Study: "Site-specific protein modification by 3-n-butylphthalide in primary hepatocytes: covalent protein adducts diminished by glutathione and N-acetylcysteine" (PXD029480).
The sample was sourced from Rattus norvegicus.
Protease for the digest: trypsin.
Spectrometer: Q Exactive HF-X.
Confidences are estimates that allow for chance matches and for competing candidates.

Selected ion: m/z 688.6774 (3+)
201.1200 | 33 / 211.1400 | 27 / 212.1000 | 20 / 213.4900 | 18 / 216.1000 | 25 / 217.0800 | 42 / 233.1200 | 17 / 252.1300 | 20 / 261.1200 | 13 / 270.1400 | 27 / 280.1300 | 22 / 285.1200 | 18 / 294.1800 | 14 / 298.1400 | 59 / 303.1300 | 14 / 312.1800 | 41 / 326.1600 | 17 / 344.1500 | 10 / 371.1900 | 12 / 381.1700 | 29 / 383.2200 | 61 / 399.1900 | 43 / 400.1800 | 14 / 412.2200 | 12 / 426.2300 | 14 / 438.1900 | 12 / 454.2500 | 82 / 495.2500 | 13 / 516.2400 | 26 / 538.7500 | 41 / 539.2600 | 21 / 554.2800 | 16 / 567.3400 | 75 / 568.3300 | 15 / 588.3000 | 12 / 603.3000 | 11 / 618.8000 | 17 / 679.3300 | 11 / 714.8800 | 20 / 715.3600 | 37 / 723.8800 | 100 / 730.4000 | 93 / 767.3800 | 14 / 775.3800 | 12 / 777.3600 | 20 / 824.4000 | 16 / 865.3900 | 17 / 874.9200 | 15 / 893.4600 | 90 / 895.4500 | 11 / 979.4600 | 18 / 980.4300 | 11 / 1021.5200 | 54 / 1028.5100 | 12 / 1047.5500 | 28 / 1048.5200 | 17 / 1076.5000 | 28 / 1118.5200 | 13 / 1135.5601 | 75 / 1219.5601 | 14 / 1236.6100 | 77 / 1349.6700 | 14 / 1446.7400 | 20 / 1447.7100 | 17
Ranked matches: {"ESVTGGSPLTNQYYLAAHR": 0.99}
Formula: C90H138N26O30
Precursor mass error: +1.5 ppm
Bonds covered: 14 of 18
Protein match: All-trans-retinol 13,14-reductase (Retsat, Q8VHE9)
Neutral mass: 2063.010 Da
Order not shown by the fragments: E1-S2, V3-T4, H18-R19
Annotated peaks: 217.08 [b2], 298.14 [b3-H2O], 303.13 [internal-TGGS], 312.18 [y2], 383.22 [y3], 399.19 [b4-H2O], 426.23 [internal-PLTN], 454.25 [y4], 567.34 [y5], 618.80 [y10(2+)], 714.88 [y12-H2O(2+)], 715.36 [y12-NH3(2+)], 723.88 [y12(2+)], 730.40 [y6], 767.38 [y13(2+)], 824.40 [y15(2+)], 893.46 [y7], 1021.52 [y8], 1118.52 [y9-NH3], 1135.56 [y9], 1236.61 [y10], 1349.67 [y11], 1446.74 [y12]